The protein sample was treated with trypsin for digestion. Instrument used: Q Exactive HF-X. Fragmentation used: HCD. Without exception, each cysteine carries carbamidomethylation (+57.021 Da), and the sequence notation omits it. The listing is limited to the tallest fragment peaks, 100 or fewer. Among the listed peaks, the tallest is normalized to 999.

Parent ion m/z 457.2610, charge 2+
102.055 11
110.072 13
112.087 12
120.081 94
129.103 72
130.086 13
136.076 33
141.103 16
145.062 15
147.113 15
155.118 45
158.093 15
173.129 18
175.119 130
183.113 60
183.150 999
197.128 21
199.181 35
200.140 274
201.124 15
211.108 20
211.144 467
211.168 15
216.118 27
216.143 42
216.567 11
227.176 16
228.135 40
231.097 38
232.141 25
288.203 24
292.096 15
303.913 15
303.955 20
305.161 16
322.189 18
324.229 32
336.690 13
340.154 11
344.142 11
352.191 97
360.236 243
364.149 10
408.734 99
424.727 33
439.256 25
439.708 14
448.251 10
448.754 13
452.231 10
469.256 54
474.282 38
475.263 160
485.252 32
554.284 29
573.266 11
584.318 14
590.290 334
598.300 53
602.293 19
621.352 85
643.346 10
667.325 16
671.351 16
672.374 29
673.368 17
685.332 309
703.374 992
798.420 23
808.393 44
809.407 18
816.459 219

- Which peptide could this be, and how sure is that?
  PIIDDKGR
Confidence: almost certain

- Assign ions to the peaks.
  112.087 [imm. R-NH3], 158.093 [y1-NH3], 175.119 [y1], 183.150 [a2], 199.181 [internal II-CO], 211.144 [b2], 227.176 [internal II], 232.141 [y2], 324.229 [b3], 352.191 [y6++], 360.236 [y3], 408.734 [y7++], 439.256 [b4], 448.251 [precursor-H2O++], 475.263 [y4], 554.284 [b5], 573.266 [y5-NH3], 590.290 [y5], 703.374 [y6], 816.459 [y7]

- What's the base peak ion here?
  m/z 183.150 is due to a2, that is, the first 2 residues (PI), charge 1+, minus CO.